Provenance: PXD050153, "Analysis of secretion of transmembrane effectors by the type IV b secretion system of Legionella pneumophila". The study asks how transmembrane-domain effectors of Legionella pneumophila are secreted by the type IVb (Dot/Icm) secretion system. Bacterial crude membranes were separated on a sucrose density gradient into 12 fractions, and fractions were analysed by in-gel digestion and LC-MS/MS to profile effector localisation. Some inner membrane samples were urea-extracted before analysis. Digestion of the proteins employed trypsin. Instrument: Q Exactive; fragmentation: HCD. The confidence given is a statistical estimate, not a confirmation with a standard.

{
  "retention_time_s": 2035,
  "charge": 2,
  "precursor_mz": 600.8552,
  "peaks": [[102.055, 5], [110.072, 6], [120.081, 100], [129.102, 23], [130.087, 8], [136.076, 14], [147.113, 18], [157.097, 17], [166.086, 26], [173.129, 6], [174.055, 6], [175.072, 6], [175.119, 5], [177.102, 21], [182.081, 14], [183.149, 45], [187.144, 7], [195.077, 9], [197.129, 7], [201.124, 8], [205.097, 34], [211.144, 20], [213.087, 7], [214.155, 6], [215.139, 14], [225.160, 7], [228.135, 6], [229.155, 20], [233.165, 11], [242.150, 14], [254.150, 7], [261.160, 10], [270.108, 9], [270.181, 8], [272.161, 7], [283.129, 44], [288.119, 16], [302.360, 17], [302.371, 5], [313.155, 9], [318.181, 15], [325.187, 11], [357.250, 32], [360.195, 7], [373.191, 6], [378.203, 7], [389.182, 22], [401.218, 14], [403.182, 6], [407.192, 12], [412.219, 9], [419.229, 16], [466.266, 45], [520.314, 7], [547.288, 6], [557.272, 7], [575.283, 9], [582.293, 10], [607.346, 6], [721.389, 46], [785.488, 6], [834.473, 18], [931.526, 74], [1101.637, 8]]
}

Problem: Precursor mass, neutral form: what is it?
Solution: By the relation M = (m/z − 1.00728) × 2, M is 1199.696 Da.

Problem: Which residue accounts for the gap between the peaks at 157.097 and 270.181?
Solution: The interval measures 113.084 and matches leucine or isoleucine (L/I), residue mass 113.084.

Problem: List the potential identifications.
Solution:
1. VGLPINSYPIK (confidence 0.99)

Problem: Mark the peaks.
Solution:
y1 +K 147.113
y3 +PI 357.250
y4 +Y 520.314
y5 +S 607.346
y6 +N 721.389
y7 +I 834.473
y8 +P 931.526
y8²⁺ 466.266
y10 +GL 1101.637
b2 +VG 157.097
b3 +L 270.181
y1-NH3 130.087
a2 129.102
internal PIN 325.187
internal PINS 412.219
internal PINSY 575.283
imm(Y) 136.076